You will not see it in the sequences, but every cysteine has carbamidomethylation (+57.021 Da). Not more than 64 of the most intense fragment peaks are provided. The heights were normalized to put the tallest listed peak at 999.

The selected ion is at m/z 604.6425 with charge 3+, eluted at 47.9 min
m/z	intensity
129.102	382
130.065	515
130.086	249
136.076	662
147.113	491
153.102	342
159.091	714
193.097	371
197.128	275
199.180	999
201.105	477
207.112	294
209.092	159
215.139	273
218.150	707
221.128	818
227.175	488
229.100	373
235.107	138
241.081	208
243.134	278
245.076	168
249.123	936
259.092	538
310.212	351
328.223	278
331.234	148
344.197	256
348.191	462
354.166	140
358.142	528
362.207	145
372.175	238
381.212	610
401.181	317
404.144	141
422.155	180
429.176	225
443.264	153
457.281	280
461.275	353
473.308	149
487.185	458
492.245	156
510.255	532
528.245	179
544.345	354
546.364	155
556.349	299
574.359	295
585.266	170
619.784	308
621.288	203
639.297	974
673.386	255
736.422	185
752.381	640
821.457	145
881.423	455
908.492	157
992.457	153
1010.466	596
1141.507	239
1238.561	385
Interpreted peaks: 129.10 y_1-H2O, 130.09 y_1-NH3, 136.08 imm. Y, 147.11 y_1, 197.13 VP internal, 199.18 a_2, 201.11 PM-CO internal, 207.11 YA-CO internal, 215.14 LT internal, 218.15 y_2, 221.13 TF-CO internal, 227.18 b_2, 229.10 PM internal, 235.11 YA internal, 241.08 EE-H2O internal, 243.13 EI internal, 249.12 TF internal, 259.09 EE internal, 310.21 b_3-H2O, 328.22 b_3, 344.20 FVP internal, 348.19 TFV internal, 354.17 EEI-H2O internal, 358.14 PME internal, 362.21 LTF internal, 372.18 EEI internal, 381.21 y_3, 404.14 EEY-H2O internal, 422.16 EEY internal, 457.28 b_4-H2O, 461.28 LTFV internal, 487.19 PMEE internal, 492.25 y_4-H2O, 510.26 y_4, 546.36 a_5, 556.35 b_5-H2O, 574.36 b_5, 619.78 y_10++, 621.29 y_5-H2O, 639.30 y_5, 752.38 y_6, 881.42 y_7, 992.46 y_8-H2O, 1010.47 y_8, 1141.51 y_9, 1238.56 y_10
Proposed peptide: LLTFVPMEEIEEYAK
Probability: 0.99
Lower-ranked matches: none
Theoretical neutral mass: 1810.9063 Da | Precursor error: -0.3 ppm | Bond coverage: 12 of 14 | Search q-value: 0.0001 | Source protein: Tyrosine--tRNA ligase (tyrS, A3DDC9) | Position in protein: 267-281 | Species: Acetivibrio thermocellus | Measured neutral mass: 1810.906 Da
Another precursor seems to contribute: EPGYVGLWSFEAAALAK (3+, m/z 603.64): 331.23 y_3, 473.31 y_5, 544.35 y_6, 673.39 y_7

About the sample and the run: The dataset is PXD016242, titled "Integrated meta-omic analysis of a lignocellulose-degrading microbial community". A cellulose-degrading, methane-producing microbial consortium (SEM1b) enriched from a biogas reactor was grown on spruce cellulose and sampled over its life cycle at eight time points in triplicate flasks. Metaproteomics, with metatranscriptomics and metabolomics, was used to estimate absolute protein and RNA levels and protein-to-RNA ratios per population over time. Sample details: organism: SEM1b microbial consortium (Ruminiclostridium thermocellum, Coprothermobacter proteolyticus, Methanothermobacter thermautotrophicus and others); material: cells from culture; medium: spruce cellulose medium; time: 18 h. The proteins underwent trypsin digestion. Spectra were acquired by HCD fragmentation; the instrument was Q Exactive.